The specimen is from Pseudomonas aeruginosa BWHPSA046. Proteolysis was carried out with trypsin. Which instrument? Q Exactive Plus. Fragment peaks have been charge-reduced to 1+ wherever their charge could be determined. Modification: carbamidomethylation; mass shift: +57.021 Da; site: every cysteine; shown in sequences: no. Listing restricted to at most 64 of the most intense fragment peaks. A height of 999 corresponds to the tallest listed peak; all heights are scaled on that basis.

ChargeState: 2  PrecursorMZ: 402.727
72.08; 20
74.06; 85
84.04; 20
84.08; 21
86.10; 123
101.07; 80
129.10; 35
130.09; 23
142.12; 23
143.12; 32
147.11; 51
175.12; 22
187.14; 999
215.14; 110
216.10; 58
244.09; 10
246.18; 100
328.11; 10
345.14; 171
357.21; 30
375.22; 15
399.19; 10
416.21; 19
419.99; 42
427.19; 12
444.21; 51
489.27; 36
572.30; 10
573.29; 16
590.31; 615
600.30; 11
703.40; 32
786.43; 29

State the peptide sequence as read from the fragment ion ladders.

The precursor ion (m/z 402.727, charge 2+) has a neutral mass of 803.439 Da.

y series, C-terminal end first, starting from the mass of water plus a proton (19.018):
y1 147.11: +128.09 = K
y2 246.18: +99.07 = V
y3 375.22: +129.04 = E
y4 489.27: +114.05 = N
y5 590.31: +101.04 = T
y6 703.40: +113.09 = L/I
Subtracting the last y ion from MH+: 101.05 = T

Peptide: TITNEVK | calculated mass: 803.439 Da. The ladders do not distinguish L from I.

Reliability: very strong
Identified fragments: y(1) at 147.11 | y(2) at 246.18 | y(3) at 375.22 | y(4) at 489.27 | y(5) at 590.31 | y(6) at 703.40 | b(2) at 215.14 | y(1)-H2O at 129.10 | y(1)-NH3 at 130.09 | y(3)-H2O at 357.21 | y(5)-H2O at 572.30 | y(5)-NH3 at 573.29 | a(1) at 74.06 | a(2) at 187.14 | internal TN at 216.10 | internal NE at 244.09 | internal TNE at 345.14 | internal TNEV at 444.21 | Imm-V at 72.08 | Imm-E-H2O at 84.04 | Imm-K-NH3 at 84.08 | Imm-L/I at 86.10